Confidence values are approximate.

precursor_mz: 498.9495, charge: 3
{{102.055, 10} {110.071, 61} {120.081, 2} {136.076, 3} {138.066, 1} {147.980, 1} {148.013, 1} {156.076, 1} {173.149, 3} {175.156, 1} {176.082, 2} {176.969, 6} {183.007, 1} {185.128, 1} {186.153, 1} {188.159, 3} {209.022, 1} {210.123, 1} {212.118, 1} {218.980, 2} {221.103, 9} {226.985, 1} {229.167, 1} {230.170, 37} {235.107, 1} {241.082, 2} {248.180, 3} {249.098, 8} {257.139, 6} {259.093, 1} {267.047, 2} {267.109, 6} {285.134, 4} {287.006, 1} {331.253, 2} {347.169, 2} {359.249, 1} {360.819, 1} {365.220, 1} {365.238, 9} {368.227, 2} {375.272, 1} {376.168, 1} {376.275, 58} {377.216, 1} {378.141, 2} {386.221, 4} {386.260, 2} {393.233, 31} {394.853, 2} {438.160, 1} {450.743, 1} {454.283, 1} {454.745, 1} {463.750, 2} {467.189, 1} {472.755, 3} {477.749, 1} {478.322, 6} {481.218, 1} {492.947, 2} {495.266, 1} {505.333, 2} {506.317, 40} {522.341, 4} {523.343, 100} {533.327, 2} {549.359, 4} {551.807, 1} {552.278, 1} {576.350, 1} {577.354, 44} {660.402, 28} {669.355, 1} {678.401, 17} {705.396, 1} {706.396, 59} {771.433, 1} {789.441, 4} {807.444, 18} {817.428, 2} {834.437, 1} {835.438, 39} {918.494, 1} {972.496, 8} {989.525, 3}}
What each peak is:
376.28  y1
523.34  y2
660.40  y3
789.44  y4
918.49  y5
989.53  y6
495.27  y6^2
551.81  y7^2
393.23  b1
506.32  b2
577.35  b3
706.40  b4
835.44  b5
972.50  b6
359.25  y1-NH3
505.33  y2-H2O
771.43  y4-H2O
386.22  y4-H2O^2
450.74  y5-H2O^2
817.43  b5-H2O
477.75  b6-H2O^2
365.24  a1
478.32  a2
549.36  a3
678.40  a4
807.44  a5
492.95  precursor-H2O^3
185.13  LA internal
241.08  EE-H2O internal
249.10  EH-H2O internal
257.14  HF-CO internal
259.09  EE internal
267.11  EH internal
285.13  HF internal
467.19  AEEH internal
102.06  imm(E)
110.07  imm(H)
120.08  imm(F)
136.08  imm(Y)
230.17  cleaved tag
Best candidate: [+229.1629]-YLAEEHFK[+229.1629] - firm
Calculated monoisotopic mass: 1493.8284 Da; Precursor mass error: -1.2 ppm; Bonds covered: 7 of 7; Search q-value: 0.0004; Stretches of unproven order: none

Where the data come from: The protein sample was treated with trypsin for digestion. Instrument for these spectra: Orbitrap Fusion Lumos.